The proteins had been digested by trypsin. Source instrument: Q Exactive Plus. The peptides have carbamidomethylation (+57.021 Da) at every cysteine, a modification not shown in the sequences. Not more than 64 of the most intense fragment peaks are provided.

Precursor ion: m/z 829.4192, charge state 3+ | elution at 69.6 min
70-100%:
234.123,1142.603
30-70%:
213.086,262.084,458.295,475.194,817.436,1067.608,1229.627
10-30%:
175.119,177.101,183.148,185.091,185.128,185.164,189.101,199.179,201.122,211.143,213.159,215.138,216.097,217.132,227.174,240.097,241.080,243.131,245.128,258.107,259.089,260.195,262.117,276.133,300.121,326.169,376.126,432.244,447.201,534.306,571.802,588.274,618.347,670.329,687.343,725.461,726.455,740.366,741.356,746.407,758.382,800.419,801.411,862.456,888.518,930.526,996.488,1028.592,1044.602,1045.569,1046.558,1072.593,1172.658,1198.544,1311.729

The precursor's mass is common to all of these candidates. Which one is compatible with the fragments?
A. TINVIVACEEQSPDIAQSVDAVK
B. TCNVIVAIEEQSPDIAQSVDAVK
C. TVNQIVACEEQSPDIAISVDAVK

Candidate B: TCNVIVAIEEQSPDIAQSVDAVK.

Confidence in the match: 99%
Interpreted peaks:
m/z 432.244: y_4
m/z 618.347: y_6
m/z 746.407: y_7
m/z 817.436: y_8
m/z 930.526: y_9
m/z 1045.569: y_10
m/z 1142.603: y_11
m/z 571.802: y_11^2+
m/z 1229.627: y_12
m/z 262.084: b_2
m/z 376.126: b_3
m/z 475.194: b_4
m/z 588.274: b_5
m/z 687.343: b_6
m/z 758.382: b_7
m/z 800.419: y_8-17
m/z 670.329: b_6-17
m/z 740.366: b_7-18
m/z 741.356: b_7-17
m/z 447.201: a_4
m/z 326.169: int. PDI